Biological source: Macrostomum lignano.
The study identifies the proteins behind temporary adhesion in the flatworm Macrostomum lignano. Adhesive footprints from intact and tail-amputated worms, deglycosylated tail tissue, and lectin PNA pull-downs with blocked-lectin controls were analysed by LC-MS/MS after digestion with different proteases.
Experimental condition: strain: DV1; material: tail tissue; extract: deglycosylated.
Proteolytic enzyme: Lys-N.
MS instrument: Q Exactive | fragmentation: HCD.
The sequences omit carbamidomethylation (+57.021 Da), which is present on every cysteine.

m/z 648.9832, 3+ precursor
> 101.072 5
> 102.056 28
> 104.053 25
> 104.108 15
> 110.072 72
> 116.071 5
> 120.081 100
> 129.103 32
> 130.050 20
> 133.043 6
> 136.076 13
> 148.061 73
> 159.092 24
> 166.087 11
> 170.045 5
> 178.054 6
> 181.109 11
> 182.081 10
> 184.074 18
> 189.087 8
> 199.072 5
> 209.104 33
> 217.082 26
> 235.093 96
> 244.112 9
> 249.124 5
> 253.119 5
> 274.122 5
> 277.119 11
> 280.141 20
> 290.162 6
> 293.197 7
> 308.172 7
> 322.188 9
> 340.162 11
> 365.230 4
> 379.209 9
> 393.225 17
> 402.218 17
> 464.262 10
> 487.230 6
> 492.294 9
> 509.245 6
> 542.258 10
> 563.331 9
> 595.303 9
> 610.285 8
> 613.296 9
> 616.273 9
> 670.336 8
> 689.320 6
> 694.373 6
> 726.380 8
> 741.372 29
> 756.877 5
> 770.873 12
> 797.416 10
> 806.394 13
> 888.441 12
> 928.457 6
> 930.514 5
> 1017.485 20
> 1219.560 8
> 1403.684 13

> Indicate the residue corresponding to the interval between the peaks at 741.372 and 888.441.
The residue matching the gap of 147.069 is phenylalanine (F), residue mass 147.068.

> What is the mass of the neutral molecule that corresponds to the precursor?
1943.928 Da, i.e. (m/z − 1.00728) × 3.

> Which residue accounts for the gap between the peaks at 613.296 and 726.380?
Taking the difference yields 113.084, in agreement with leucine or isoleucine (L/I), residue mass 113.084.

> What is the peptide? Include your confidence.
KLCPGGGAFEMAIAHAVSE (confidence 0.99)

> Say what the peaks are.
immonium F = 120.081; y2 = 235.093; y1 = 148.061; immonium H = 110.072; int(AH) = 209.104; b8 = 741.372; immonium E = 102.056; y2-H2O = 217.082; immonium M = 104.053; y1-H2O = 130.050; int(AHA) = 280.141; b10 = 1017.485; int(AIAH) = 393.225; b3 = 402.218; b16(2+) = 806.394; b14 = 1403.684; b9 = 888.441; b15(2+) = 770.873; int(PGGGA) = 340.162; int(AH-CO) = 181.109; int(FE) = 277.119; y5 = 542.258; y8 = 797.416; b6-H2O = 595.303; int(IAH) = 322.188; y6 = 613.296; int(AHAV) = 379.209; b7 = 670.336; b12(2+) = 610.285; b12 = 1219.560; y7 = 726.380; int(HAV) = 308.172; y9 = 928.457; immonium C(cam) = 133.043; int(PGGGAF) = 487.230; b10(2+) = 509.245; int(LC) = 274.122; int(FE-CO) = 249.124

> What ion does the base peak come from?
You are looking at immonium F at m/z 120.081, which corresponds to the immonium ion of phenylalanine.